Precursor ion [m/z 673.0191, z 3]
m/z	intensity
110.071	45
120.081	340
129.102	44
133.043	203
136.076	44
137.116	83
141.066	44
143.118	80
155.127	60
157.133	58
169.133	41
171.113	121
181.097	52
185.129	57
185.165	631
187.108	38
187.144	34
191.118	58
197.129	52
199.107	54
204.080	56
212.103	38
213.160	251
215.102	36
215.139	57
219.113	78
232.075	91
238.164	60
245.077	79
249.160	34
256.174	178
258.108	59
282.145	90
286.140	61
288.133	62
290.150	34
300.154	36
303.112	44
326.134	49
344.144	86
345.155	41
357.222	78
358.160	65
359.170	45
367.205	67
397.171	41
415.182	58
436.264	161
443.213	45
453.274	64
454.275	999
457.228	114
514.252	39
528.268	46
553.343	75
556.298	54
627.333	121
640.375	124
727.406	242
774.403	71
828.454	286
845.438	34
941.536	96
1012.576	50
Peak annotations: 120.081 -> immonium F | 133.043 -> immonium C(cam) | 137.116 -> y1-H2O | 143.118 -> int. VA-CO | 155.127 -> y1 | 157.133 -> int. AL-CO | 169.133 -> int. VP-CO | 171.113 -> int. VA | 181.097 -> int. PT-H2O | 185.129 -> int. AL | 185.165 -> a2 | 187.108 -> int. SV | 187.144 -> int. LT-CO | 191.118 -> int. AF-CO | 197.129 -> int. VP | 199.107 -> int. PT | 204.080 -> int. AC(+57.02)-CO | 213.160 -> b2 | 215.102 -> int. DV | 215.139 -> int. LT | 219.113 -> int. AF | 232.075 -> int. AC(+57.02) | 238.164 -> y2-H2O | 245.077 -> int. ED | 256.174 -> y2 | 282.145 -> int. PTT-H2O | 286.140 -> int. DVA | 290.150 -> int. AFA | 300.154 -> int. PTT | 303.112 -> int. AC(+57.02)A | 326.134 -> int. EDV-H2O | 344.144 -> int. EDV | 357.222 -> y3 | 358.160 -> int. IED | 415.182 -> int. EDVA | 436.264 -> y4-H2O | 454.275 -> y4 | 457.228 -> b4 | 553.343 -> y5 | 556.298 -> b5 | 627.333 -> b6 | 640.375 -> y6 | 727.406 -> y7 | 774.403 -> b7 | 828.454 -> y8 | 845.438 -> b8 | 941.536 -> y9 | 1012.576 -> y10
Assignment: VIEDVAFAC(+57.02)ALTSSVPTTK(+8.01) - 0.99
Chemical formula: C82[13C]6H145N19[15N]2O30S | Mass error: +1.3 ppm | Backbone bonds with an ion: 16 of 18 | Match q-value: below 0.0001 | Measured neutral mass: 2016.035 Da

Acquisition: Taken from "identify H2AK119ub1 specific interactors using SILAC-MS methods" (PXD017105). The sample material stems from Homo sapiens. Conditions of this sample: strain: HEK293T; material: nuclear extract pull-down; extract: mononucleosome pull-down, in-gel digest; bait: H2AK119ub1 mononucleosome and unmodified H2A mononucleosome mixed. The proteins had been digested by trypsin. Mass spectrometer: Q Exactive. Fragmentation method: HCD.